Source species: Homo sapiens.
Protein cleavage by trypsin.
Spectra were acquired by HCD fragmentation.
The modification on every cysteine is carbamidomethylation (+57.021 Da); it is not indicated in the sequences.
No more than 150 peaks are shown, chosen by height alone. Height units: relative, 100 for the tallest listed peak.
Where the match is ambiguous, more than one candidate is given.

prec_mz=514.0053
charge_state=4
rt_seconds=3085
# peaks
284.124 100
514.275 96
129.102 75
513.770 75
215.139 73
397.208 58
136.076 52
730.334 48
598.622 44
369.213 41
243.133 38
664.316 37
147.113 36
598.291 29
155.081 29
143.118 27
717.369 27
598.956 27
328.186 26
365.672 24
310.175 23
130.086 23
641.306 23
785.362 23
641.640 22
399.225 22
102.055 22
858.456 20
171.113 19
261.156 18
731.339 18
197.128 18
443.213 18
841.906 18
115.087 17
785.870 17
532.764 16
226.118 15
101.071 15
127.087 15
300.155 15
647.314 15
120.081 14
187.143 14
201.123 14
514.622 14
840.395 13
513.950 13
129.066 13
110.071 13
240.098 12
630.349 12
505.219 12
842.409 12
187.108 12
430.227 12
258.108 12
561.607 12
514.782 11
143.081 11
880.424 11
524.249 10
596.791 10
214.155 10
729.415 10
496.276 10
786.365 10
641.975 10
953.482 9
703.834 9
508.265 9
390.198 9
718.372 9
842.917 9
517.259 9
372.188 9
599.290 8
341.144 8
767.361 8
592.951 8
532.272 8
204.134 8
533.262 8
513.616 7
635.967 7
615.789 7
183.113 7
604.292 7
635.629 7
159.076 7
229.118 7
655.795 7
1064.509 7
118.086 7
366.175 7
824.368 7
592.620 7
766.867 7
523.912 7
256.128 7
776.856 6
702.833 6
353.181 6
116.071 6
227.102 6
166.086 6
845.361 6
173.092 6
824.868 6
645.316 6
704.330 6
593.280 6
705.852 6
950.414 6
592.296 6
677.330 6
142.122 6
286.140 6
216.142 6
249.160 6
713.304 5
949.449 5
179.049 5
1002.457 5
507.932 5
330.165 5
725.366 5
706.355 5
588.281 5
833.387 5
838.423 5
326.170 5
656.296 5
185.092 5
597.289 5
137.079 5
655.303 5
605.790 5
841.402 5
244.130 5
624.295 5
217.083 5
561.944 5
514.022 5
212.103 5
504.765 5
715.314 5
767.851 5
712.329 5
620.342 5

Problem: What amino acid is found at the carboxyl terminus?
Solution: Lysine (K).

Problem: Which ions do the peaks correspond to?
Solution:
ion	m/z
y1	147.113
y2	261.156
y3	390.198
y4	505.219
y6	730.334
y6 2+	365.672
y7	845.361
y11 2+	703.834
y12 2+	785.362
y12 3+	523.912
y13 2+	841.906
y13 3+	561.607
y14 3+	604.292
y15 3+	647.314
b2	243.133
b14 3+	598.291
y1-H2O	129.102
y1-NH3	130.086
y2-NH3	244.130
y3-H2O	372.188
y6-H2O	712.329
y6-NH3	713.304
y12-NH3 2+	776.856
y13-NH3 2+	833.387
b3-H2O	353.181
a2	215.139
int. DPQ	341.144
immonium Q	101.071
immonium E	102.055
immonium Y	136.076
immonium Y isotope	137.079
a2 isotope	216.142
y6 2+ isotope	366.175
y12 3+ isotope	524.249
y13 3+ isotope	561.944
b14 3+ isotope	598.622
b14 3+ 2nd isotope	598.956
b14 3+ 3rd isotope	599.290
y11 2+ isotope	704.330
y6 isotope	731.339
y12 2+ isotope	785.870
y12 2+ 2nd isotope	786.365
y13 2+ isotope	842.409
y13 2+ 2nd isotope	842.917

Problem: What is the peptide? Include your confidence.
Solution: LEQLYNRYKDPQDENK
Match confidence: 99%

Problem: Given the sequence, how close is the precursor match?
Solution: Calculated m/z 514.0051 implies an error of +0.4 ppm.

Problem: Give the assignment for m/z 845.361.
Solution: It is y7 at m/z 845.361: the last 7 residues (DPQDENK), charge 1+.

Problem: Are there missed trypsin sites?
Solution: 2, after R7 and K9.